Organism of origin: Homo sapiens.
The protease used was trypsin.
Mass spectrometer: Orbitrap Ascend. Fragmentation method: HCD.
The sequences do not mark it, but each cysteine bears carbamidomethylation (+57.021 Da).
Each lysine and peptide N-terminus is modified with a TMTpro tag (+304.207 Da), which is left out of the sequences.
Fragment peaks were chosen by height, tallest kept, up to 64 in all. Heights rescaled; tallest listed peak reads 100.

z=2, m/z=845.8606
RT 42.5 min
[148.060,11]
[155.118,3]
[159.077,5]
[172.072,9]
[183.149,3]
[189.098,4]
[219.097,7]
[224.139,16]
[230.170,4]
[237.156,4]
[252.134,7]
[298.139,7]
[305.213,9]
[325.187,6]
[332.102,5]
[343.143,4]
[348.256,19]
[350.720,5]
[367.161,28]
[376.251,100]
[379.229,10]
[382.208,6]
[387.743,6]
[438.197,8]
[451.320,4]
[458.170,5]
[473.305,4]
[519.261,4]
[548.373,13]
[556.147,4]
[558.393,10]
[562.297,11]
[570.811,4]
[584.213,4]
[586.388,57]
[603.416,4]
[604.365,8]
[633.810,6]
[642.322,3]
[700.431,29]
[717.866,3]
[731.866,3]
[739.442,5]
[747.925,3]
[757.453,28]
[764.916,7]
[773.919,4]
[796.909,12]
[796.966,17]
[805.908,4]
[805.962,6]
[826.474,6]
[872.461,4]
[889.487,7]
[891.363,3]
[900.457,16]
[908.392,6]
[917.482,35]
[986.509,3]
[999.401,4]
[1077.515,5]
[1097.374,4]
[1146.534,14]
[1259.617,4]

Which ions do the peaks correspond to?
148.060 (y1+ +E), 219.097 (y2+ +A), 376.251 (b1+ +A), 473.305 (b2+ +P), 586.388 (b3+ +I), 700.431 (b4+ +N), 757.453 (b5+ +G), 917.482 (b6+ +C), 1077.515 (b7+ +C), 739.442 (b5-H2O+), 900.457 (b6-NH3+), 1146.534 (b8-H3PO4+), 1259.617 (b9-H3PO4+), 348.256 (a1+), 558.393 (a3+), 889.487 (a6+), 172.072 (internal-NG), 325.187 (internal-PIN), 332.102 (internal-NGC), 382.208 (internal-PING), 556.147 (internal-CS(ph)LD), 305.213 (tag ion)

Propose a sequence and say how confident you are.
  APINGCCS(ph)LDAE (firm)